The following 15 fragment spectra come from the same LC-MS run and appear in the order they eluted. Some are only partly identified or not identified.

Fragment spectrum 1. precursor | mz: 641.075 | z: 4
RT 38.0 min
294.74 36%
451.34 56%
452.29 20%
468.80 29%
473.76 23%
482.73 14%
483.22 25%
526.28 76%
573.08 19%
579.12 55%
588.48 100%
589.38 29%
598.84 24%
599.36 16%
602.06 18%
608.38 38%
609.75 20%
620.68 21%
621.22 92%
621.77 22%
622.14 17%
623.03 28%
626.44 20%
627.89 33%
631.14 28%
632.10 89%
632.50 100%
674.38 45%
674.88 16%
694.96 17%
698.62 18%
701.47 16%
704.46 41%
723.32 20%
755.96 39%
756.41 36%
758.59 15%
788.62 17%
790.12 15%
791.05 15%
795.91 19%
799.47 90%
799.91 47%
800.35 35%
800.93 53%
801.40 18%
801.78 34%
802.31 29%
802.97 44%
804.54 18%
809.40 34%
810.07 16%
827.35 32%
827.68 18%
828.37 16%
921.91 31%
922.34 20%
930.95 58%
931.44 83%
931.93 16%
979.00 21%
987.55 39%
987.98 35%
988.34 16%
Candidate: (tmtpro)-SSSSSSHSYSSQTNEIHK(tmtpro) 0.99
Fragment assignments:
294.74 36% (unknown)
451.34 56% (y1)
452.29 20% (y1 13C)
468.80 29% (unknown)
473.76 23% (unknown)
482.73 14% (b7 2+)
483.22 25% (unknown)
526.28 76% (b8 2+)
573.08 19% (unknown)
579.12 55% (y12 3+)
588.48 100% (y2)
589.38 29% (y2 13C)
598.84 24% (b9-H2O 2+)
599.36 16% (unknown)
602.06 18% (unknown)
608.38 38% (unknown)
609.75 20% (unknown)
620.68 21% (unknown)
621.22 92% (unknown)
621.77 22% (unknown)
622.14 17% (unknown)
623.03 28% (unknown)
626.44 20% (unknown)
627.89 33% (unknown)
631.14 28% (y8 2+ or y14-H2O 3+)
632.10 89% (unknown)
632.50 100% (unknown)
674.38 45% (y9 2+)
674.88 16% (unknown)
694.96 17% (b11 2+)
698.62 18% (unknown)
701.47 16% (y3)
704.46 41% (b17 3+)
723.32 20% (unknown)
755.96 39% (y10 2+)
756.41 36% (unknown)
758.59 15% (unknown)
788.62 17% (unknown)
790.12 15% (unknown)
791.05 15% (unknown)
795.91 19% (unknown)
799.47 90% (y11 2+)
799.91 47% (unknown)
800.35 35% (unknown)
800.93 53% (unknown)
801.40 18% (unknown)
801.78 34% (unknown)
802.31 29% (unknown)
802.97 44% (unknown)
804.54 18% (unknown)
809.40 34% (b13 2+)
810.07 16% (unknown)
827.35 32% (b6)
827.68 18% (unknown)
828.37 16% (unknown)
921.91 31% (unknown)
922.34 20% (unknown)
930.95 58% (b15 2+)
931.44 83% (unknown)
931.93 16% (unknown)
979.00 21% (unknown)
987.55 39% (b16 2+)
987.98 35% (unknown)
988.34 16% (unknown)

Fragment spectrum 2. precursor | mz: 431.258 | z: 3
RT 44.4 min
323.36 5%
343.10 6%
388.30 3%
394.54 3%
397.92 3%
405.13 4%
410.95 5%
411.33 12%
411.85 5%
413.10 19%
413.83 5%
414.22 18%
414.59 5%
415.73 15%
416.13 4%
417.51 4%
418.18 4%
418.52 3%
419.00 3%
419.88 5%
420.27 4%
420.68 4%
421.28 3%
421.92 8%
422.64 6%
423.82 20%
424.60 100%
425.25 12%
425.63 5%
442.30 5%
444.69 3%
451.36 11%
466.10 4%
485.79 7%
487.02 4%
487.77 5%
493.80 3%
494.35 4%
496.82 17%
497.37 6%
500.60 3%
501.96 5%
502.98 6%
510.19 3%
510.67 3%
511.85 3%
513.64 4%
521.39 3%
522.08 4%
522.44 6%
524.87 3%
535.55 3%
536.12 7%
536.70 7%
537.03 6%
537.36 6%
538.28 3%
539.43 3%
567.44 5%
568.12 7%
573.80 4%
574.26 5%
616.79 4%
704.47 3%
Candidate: no peptide assigned

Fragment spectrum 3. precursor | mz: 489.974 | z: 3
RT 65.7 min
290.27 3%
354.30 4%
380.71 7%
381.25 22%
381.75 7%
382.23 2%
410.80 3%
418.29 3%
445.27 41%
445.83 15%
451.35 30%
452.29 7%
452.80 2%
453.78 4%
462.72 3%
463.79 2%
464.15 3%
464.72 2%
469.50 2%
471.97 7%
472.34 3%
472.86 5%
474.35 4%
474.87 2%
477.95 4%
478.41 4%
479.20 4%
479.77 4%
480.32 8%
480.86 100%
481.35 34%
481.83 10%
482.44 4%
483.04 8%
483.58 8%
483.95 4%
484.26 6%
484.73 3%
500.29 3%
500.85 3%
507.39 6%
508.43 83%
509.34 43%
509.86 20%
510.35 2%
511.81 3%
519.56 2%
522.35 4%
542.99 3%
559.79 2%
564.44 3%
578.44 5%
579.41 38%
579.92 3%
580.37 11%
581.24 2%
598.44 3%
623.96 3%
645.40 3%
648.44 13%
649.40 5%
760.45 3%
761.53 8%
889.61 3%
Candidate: (tmtpro)-LTELQAGK(tmtpro) 0.90
Fragment assignments:
290.27 3% (unknown)
354.30 4% (y4 2+)
380.71 7% (unknown)
381.25 22% (b4 2+)
381.75 7% (unknown)
382.23 2% (unknown)
410.80 3% (y5 2+)
418.29 3% (b1)
445.27 41% (b5 2+)
445.83 15% (unknown)
451.35 30% (y1)
452.29 7% (y1 13C)
452.80 2% (unknown)
453.78 4% (unknown)
462.72 3% (unknown)
463.79 2% (unknown)
464.15 3% (unknown)
464.72 2% (unknown)
469.50 2% (unknown)
471.97 7% (unknown)
472.34 3% (unknown)
472.86 5% (unknown)
474.35 4% (unknown)
474.87 2% (unknown)
477.95 4% (unknown)
478.41 4% (unknown)
479.20 4% (unknown)
479.77 4% (unknown)
480.32 8% (unknown)
480.86 100% (b6 2+)
481.35 34% (unknown)
481.83 10% (unknown)
482.44 4% (unknown)
483.04 8% (unknown)
483.58 8% (unknown)
483.95 4% (unknown)
484.26 6% (unknown)
484.73 3% (unknown)
500.29 3% (unknown)
500.85 3% (unknown)
507.39 6% (unknown)
508.43 83% (y2)
509.34 43% (unknown)
509.86 20% (unknown)
510.35 2% (unknown)
511.81 3% (unknown)
519.56 2% (unknown)
522.35 4% (unknown)
542.99 3% (unknown)
559.79 2% (unknown)
564.44 3% (unknown)
578.44 5% (unknown)
579.41 38% (y3)
579.92 3% (unknown)
580.37 11% (unknown)
581.24 2% (unknown)
598.44 3% (unknown)
623.96 3% (unknown)
645.40 3% (unknown)
648.44 13% (b3)
649.40 5% (b3 13C)
760.45 3% (unknown)
761.53 8% (b4)
889.61 3% (b5)

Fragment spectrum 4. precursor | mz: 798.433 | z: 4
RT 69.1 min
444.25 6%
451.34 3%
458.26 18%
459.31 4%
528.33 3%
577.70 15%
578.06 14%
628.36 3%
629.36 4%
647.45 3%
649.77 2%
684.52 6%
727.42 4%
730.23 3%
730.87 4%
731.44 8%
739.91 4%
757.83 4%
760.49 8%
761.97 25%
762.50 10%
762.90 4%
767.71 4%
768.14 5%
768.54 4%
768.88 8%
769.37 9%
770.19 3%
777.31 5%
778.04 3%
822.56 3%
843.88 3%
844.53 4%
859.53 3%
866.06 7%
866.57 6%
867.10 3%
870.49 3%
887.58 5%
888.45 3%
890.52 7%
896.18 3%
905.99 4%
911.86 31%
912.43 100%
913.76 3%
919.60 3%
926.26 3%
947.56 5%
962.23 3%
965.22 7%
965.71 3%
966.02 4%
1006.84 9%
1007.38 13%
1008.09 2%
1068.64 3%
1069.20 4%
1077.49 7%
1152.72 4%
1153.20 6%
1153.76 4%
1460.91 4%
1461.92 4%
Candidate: no confident match

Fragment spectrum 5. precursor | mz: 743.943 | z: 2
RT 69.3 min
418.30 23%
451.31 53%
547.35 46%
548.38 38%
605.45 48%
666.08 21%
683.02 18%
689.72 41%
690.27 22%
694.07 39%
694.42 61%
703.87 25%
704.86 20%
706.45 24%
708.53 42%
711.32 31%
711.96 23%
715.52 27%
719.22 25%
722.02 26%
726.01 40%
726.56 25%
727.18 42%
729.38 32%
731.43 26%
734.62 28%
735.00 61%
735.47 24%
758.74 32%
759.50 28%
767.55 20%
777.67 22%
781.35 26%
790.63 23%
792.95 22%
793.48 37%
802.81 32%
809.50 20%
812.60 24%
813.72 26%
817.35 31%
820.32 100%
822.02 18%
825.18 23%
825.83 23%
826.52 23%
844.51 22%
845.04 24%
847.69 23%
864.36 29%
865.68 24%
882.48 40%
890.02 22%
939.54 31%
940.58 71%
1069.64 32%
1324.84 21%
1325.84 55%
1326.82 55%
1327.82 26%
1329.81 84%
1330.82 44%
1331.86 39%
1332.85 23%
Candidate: no reliable match

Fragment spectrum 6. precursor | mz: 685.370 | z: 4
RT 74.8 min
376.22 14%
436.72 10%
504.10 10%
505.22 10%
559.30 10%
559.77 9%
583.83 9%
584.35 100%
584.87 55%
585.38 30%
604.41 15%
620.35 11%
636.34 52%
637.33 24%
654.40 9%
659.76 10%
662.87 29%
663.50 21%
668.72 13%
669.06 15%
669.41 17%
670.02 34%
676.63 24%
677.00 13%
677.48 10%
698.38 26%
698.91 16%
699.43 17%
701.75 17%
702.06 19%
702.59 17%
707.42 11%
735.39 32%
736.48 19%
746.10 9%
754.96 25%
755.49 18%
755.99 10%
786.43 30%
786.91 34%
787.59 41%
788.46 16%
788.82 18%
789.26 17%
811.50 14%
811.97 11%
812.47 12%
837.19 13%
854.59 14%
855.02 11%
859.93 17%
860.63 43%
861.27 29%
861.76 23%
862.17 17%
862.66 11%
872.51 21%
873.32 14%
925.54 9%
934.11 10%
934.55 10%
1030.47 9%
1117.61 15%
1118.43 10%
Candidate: (tmtpro)-SLDK(tmtpro)DPMLLSGTHVMEGSGR 0.99
Fragment assignments:
376.22 14% (y4)
436.72 10% (unknown)
504.10 10% (unknown)
505.22 10% (y5)
559.30 10% (y11 2+)
559.77 9% (unknown)
583.83 9% (unknown)
584.35 100% (b5 2+)
584.87 55% (unknown)
585.38 30% (unknown)
604.41 15% (unknown)
620.35 11% (b3)
636.34 52% (y6)
637.33 24% (y6 13C)
654.40 9% (unknown)
659.76 10% (unknown)
662.87 29% (unknown)
663.50 21% (unknown)
668.72 13% (unknown)
669.06 15% (unknown)
669.41 17% (unknown)
670.02 34% (unknown)
676.63 24% (unknown)
677.00 13% (unknown)
677.48 10% (unknown)
698.38 26% (unknown)
698.91 16% (unknown)
699.43 17% (unknown)
701.75 17% (unknown)
702.06 19% (unknown)
702.59 17% (unknown)
707.42 11% (unknown)
735.39 32% (y7)
736.48 19% (y7 13C)
746.10 9% (unknown)
754.96 25% (b8 2+)
755.49 18% (unknown)
755.99 10% (unknown)
786.43 30% (y15 2+)
786.91 34% (unknown)
787.59 41% (unknown)
788.46 16% (unknown)
788.82 18% (unknown)
789.26 17% (unknown)
811.50 14% (b9 2+)
811.97 11% (unknown)
812.47 12% (unknown)
837.19 13% (unknown)
854.59 14% (unknown)
855.02 11% (b10 2+)
859.93 17% (unknown)
860.63 43% (unknown)
861.27 29% (unknown)
861.76 23% (unknown)
862.17 17% (unknown)
862.66 11% (unknown)
872.51 21% (y8)
873.32 14% (y8 13C)
925.54 9% (unknown)
934.11 10% (b12 2+)
934.55 10% (unknown)
1030.47 9% (y10)
1117.61 15% (unknown)
1118.43 10% (unknown)

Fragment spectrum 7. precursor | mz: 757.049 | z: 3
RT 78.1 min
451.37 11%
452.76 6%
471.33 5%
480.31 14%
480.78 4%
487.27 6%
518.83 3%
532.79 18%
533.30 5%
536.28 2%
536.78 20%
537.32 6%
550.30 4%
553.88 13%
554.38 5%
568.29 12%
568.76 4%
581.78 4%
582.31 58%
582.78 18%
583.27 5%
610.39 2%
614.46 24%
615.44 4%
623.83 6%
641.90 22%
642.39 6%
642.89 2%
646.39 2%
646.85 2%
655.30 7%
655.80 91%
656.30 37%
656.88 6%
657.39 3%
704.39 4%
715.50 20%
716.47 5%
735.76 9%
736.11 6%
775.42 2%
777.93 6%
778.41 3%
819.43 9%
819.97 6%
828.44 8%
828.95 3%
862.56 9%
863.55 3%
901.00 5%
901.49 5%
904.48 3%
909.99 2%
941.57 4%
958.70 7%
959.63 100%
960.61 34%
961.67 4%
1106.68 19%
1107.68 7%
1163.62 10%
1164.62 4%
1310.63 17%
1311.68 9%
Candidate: none found

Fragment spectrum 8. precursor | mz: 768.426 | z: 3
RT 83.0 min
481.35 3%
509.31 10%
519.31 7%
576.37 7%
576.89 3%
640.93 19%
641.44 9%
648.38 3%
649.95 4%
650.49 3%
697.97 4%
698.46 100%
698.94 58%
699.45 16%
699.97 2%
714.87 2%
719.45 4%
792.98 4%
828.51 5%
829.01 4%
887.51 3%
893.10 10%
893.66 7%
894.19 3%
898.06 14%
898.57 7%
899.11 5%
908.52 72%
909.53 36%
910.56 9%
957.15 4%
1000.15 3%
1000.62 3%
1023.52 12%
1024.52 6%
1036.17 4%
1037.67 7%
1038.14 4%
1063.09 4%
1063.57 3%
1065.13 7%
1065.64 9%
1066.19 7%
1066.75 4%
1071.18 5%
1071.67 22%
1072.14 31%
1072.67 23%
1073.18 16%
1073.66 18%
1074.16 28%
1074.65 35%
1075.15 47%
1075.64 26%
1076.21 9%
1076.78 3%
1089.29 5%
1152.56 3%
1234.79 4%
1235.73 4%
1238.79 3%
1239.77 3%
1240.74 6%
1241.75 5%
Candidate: (tmtpro)-GFPIK(tmtpro)EDFLEQSER 0.99
Fragment assignments:
481.35 3% (a2)
509.31 10% (b2)
519.31 7% (y4)
576.37 7% (unknown)
576.89 3% (unknown)
640.93 19% (b6 2+)
641.44 9% (unknown)
648.38 3% (y5)
649.95 4% (unknown)
650.49 3% (unknown)
697.97 4% (unknown)
698.46 100% (b7 2+)
698.94 58% (unknown)
699.45 16% (unknown)
699.97 2% (unknown)
714.87 2% (unknown)
719.45 4% (b4)
792.98 4% (y10 2+)
828.51 5% (b9 2+)
829.01 4% (unknown)
887.51 3% (unknown)
893.10 10% (b10 2+)
893.66 7% (unknown)
894.19 3% (unknown)
898.06 14% (y12 2+)
898.57 7% (unknown)
899.11 5% (unknown)
908.52 72% (y7)
909.53 36% (y7 13C)
910.56 9% (unknown)
957.15 4% (b11 2+)
1000.15 3% (unknown)
1000.62 3% (b12 2+)
1023.52 12% (y8)
1024.52 6% (y8 13C)
1036.17 4% (unknown)
1037.67 7% (unknown)
1038.14 4% (unknown)
1063.09 4% (unknown)
1063.57 3% (unknown)
1065.13 7% (b13 2+)
1065.64 9% (unknown)
1066.19 7% (unknown)
1066.75 4% (unknown)
1071.18 5% (unknown)
1071.67 22% (unknown)
1072.14 31% (unknown)
1072.67 23% (unknown)
1073.18 16% (unknown)
1073.66 18% (unknown)
1074.16 28% (unknown)
1074.65 35% (unknown)
1075.15 47% (unknown)
1075.64 26% (unknown)
1076.21 9% (unknown)
1076.78 3% (unknown)
1089.29 5% (unknown)
1152.56 3% (y9)
1234.79 4% (unknown)
1235.73 4% (unknown)
1238.79 3% (unknown)
1239.77 3% (unknown)
1240.74 6% (unknown)
1241.75 5% (unknown)

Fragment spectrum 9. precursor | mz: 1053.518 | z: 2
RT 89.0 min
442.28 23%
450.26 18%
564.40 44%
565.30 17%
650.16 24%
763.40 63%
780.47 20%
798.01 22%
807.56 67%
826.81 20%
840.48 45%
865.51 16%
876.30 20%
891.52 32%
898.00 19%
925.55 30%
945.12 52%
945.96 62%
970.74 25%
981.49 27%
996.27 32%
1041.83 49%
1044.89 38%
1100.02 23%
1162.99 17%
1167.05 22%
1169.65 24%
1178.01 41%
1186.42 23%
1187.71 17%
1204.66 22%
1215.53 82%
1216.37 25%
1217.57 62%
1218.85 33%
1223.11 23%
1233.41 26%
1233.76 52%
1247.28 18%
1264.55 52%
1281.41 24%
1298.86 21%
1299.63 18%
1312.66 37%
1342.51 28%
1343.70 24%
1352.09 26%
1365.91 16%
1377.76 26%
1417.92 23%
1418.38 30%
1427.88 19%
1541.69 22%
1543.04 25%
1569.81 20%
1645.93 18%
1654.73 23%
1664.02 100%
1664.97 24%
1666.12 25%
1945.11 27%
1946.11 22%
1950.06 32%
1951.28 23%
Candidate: not identified

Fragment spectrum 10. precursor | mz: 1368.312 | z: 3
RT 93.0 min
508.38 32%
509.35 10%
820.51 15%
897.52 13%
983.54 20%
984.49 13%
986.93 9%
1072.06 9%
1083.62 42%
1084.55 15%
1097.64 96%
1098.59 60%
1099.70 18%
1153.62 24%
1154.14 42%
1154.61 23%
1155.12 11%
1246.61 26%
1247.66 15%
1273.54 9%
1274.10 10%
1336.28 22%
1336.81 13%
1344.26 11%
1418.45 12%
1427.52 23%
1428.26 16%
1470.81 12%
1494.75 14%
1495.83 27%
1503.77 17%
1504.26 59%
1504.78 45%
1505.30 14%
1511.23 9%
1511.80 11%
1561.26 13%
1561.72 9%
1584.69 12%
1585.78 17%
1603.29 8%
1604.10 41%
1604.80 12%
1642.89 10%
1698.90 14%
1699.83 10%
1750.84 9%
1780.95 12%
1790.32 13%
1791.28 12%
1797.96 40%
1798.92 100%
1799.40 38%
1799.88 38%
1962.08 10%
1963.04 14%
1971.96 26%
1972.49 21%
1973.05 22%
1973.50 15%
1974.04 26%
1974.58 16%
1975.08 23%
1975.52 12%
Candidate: unidentified

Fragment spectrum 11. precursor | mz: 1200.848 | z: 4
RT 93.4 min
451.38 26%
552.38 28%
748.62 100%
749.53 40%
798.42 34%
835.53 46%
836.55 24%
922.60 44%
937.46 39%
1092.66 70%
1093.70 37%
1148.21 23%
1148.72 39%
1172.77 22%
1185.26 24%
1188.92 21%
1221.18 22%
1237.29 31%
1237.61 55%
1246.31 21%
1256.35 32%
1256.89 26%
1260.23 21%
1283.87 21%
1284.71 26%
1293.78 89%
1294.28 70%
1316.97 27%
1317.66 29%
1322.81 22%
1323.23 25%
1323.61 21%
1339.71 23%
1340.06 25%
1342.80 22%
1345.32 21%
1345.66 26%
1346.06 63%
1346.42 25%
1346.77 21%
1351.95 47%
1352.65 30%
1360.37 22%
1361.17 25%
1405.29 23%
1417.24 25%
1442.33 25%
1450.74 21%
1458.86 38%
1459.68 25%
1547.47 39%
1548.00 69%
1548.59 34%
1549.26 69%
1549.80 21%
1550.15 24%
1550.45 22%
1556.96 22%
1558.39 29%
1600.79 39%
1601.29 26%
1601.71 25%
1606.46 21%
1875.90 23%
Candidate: unassigned

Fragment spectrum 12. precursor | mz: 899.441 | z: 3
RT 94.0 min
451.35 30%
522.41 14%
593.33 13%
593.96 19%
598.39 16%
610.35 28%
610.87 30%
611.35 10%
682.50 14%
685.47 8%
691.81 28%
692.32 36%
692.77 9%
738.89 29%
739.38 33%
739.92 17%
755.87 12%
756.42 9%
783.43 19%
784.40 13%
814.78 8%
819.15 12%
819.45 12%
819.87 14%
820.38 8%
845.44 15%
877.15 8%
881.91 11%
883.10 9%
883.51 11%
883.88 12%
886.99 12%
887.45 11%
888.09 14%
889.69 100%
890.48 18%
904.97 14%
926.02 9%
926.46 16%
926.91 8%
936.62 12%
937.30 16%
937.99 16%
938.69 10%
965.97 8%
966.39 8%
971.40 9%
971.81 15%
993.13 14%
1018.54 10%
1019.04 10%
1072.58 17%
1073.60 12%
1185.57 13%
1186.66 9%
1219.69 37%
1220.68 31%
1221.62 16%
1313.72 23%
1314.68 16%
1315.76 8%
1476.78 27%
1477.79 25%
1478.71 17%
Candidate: (tmtpro)-IC(cam)DTDYIQYPNYC(cam)SFK(tmtpro) as its M+1 isotope 0.90
Fragment assignments:
451.35 30% (y1)
522.41 14% (unknown)
593.33 13% (unknown)
593.96 19% (unknown)
598.39 16% (y2)
610.35 28% (y7 2+)
610.87 30% (unknown)
611.35 10% (unknown)
682.50 14% (unknown)
685.47 8% (y3)
691.81 28% (unknown)
692.32 36% (y8 2+)
692.77 9% (unknown)
738.89 29% (b9 2+)
739.38 33% (unknown)
739.92 17% (unknown)
755.87 12% (y9 2+)
756.42 9% (unknown)
783.43 19% (unknown)
784.40 13% (unknown)
814.78 8% (unknown)
819.15 12% (unknown)
819.45 12% (unknown)
819.87 14% (unknown)
820.38 8% (unknown)
845.44 15% (y4)
877.15 8% (unknown)
881.91 11% (unknown)
883.10 9% (unknown)
883.51 11% (unknown)
883.88 12% (unknown)
886.99 12% (unknown)
887.45 11% (unknown)
888.09 14% (unknown)
889.69 100% (unknown)
890.48 18% (unknown)
904.97 14% (unknown)
926.02 9% (b12 2+)
926.46 16% (unknown)
926.91 8% (unknown)
936.62 12% (unknown)
937.30 16% (unknown)
937.99 16% (unknown)
938.69 10% (unknown)
965.97 8% (unknown)
966.39 8% (unknown)
971.40 9% (unknown)
971.81 15% (unknown)
993.13 14% (unknown)
1018.54 10% (unknown)
1019.04 10% (unknown)
1072.58 17% (b6)
1073.60 12% (b6 13C)
1185.57 13% (b7)
1186.66 9% (b7 13C)
1219.69 37% (y7)
1220.68 31% (y7 13C)
1221.62 16% (unknown)
1313.72 23% (b8)
1314.68 16% (b8 13C)
1315.76 8% (unknown)
1476.78 27% (b9)
1477.79 25% (b9 13C)
1478.71 17% (unknown)

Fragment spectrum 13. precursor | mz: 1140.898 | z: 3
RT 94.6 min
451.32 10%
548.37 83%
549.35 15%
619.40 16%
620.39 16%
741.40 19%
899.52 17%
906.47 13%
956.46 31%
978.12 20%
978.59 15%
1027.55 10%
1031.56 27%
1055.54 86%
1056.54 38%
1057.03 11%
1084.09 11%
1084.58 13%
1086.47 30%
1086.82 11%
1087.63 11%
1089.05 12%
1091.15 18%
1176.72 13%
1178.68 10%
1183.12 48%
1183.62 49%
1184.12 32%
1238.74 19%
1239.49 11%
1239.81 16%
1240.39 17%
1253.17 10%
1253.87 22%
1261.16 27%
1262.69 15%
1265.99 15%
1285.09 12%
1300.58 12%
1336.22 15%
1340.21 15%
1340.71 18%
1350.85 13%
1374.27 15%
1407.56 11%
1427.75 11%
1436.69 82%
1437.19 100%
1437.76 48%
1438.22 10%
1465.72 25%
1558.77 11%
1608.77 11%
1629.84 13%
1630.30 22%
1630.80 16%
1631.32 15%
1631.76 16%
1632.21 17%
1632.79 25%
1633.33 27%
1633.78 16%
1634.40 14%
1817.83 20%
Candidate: not identified

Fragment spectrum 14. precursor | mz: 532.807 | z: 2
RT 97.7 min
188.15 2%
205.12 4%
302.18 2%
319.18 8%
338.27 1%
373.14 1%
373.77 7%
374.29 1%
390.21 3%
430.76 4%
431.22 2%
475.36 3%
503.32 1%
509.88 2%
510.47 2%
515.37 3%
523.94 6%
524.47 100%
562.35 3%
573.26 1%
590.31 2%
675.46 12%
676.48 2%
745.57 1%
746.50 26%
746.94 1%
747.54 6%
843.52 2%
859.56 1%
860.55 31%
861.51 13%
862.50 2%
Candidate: (tmtpro)-LGEAASGR 0.50; or none of these 0.50
Fragment assignments:
188.15 2% (unknown)
205.12 4% (unknown)
302.18 2% (unknown)
319.18 8% (y3)
338.27 1% (unknown)
373.14 1% (unknown)
373.77 7% (unknown)
374.29 1% (unknown)
390.21 3% (y4)
430.76 4% (unknown)
431.22 2% (unknown)
475.36 3% (b2)
503.32 1% (unknown)
509.88 2% (unknown)
510.47 2% (unknown)
515.37 3% (unknown)
523.94 6% (precursor-H2O 2+)
524.47 100% (unknown)
562.35 3% (unknown)
573.26 1% (unknown)
590.31 2% (y6)
675.46 12% (b4)
676.48 2% (b4 13C)
745.57 1% (unknown)
746.50 26% (b5)
746.94 1% (unknown)
747.54 6% (unknown)
843.52 2% (unknown)
859.56 1% (unknown)
860.55 31% (unknown)
861.51 13% (unknown)
862.50 2% (unknown)

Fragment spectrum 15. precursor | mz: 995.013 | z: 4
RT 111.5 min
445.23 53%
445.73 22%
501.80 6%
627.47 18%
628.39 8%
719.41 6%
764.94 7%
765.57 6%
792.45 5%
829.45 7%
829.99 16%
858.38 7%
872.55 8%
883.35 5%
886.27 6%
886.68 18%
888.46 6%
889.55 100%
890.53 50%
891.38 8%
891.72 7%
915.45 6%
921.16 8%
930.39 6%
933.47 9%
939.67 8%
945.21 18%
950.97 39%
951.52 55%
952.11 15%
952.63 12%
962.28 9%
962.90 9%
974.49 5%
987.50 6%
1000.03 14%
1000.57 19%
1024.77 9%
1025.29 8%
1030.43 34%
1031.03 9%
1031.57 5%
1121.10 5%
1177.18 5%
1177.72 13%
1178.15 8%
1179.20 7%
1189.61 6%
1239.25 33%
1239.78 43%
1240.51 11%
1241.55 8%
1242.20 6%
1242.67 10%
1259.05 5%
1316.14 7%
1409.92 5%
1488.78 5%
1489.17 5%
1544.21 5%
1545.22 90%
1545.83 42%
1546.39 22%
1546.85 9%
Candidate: (tmtpro)-NSPDTNK(tmtpro)YEGWPELLEM(ox)EGC(cam)LPPK(tmtpro)PF 0.90
Fragment assignments:
445.23 53% (y5 2+)
445.73 22% (unknown)
501.80 6% (y6 2+)
627.47 18% (unknown)
628.39 8% (unknown)
719.41 6% (unknown)
764.94 7% (b8 2+)
765.57 6% (unknown)
792.45 5% (y4)
829.45 7% (b9 2+)
829.99 16% (unknown)
858.38 7% (unknown)
872.55 8% (y5-NH3)
883.35 5% (unknown)
886.27 6% (unknown)
886.68 18% (unknown)
888.46 6% (unknown)
889.55 100% (y5)
890.53 50% (y5 13C)
891.38 8% (unknown)
891.72 7% (unknown)
915.45 6% (b6-H2O)
921.16 8% (unknown)
930.39 6% (unknown)
933.47 9% (b6)
939.67 8% (unknown)
945.21 18% (unknown)
950.97 39% (b11 2+)
951.52 55% (unknown)
952.11 15% (unknown)
952.63 12% (unknown)
962.28 9% (unknown)
962.90 9% (unknown)
974.49 5% (unknown)
987.50 6% (unknown)
1000.03 14% (unknown)
1000.57 19% (unknown)
1024.77 9% (unknown)
1025.29 8% (unknown)
1030.43 34% (unknown)
1031.03 9% (unknown)
1031.57 5% (unknown)
1121.10 5% (unknown)
1177.18 5% (b15 2+)
1177.72 13% (unknown)
1178.15 8% (unknown)
1179.20 7% (unknown)
1189.61 6% (unknown)
1239.25 33% (b24 3+)
1239.78 43% (unknown)
1240.51 11% (unknown)
1241.55 8% (unknown)
1242.20 6% (unknown)
1242.67 10% (unknown)
1259.05 5% (unknown)
1316.14 7% (unknown)
1409.92 5% (unknown)
1488.78 5% (unknown)
1489.17 5% (unknown)
1544.21 5% (unknown)
1545.22 90% (b21 2+)
1545.83 42% (unknown)
1546.39 22% (unknown)
1546.85 9% (unknown)

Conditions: The sample material stems from Macaca mulatta. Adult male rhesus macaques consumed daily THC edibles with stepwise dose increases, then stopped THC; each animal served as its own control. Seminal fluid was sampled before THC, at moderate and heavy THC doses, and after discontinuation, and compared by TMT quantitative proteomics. Sample details: run type: fraction series; material: seminal fluid; mixed conditions: pre-THC, moderate THC, heavy THC and post-discontinuation samples plus pooled reference. For digestion, trypsin was used. Data were collected on Orbitrap Fusion. Fragment m/z values are accurate only to about 0.5.